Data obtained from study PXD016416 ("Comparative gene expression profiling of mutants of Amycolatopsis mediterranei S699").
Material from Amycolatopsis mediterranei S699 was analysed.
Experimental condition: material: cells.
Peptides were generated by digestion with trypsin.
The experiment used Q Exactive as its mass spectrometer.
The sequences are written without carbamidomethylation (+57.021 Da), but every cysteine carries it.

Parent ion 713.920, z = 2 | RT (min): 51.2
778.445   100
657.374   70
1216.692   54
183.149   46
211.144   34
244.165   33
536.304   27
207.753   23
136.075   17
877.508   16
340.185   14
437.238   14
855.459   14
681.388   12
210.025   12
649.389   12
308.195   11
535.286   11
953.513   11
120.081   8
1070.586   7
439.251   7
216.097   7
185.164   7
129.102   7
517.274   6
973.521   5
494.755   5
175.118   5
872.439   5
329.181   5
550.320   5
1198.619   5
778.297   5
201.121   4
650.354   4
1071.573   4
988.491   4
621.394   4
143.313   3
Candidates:
1. LPPLEVPPPGSVPK | high
Molecular formula: C68H111N15O18
Matched intensity: 74%
Bond coverage: 7 of 13
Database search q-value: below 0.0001
Protein's organism: Amycolatopsis mediterranei
Observed mass: 1425.825 Da
Peaks accounted for:
y1-H2O: 129.10
a2: 183.15
b2: 211.14
y2: 244.17
b3: 308.20
PLE internal: 340.19
PPLE internal: 437.24
PLEV internal: 439.25
PPPGSV internal: 535.29
PPLEV internal: 536.30
b5: 550.32
a6: 621.39
b6: 649.39
y13 2+: 657.37
y7: 681.39
y8: 778.45
y9: 877.51
y12: 1216.69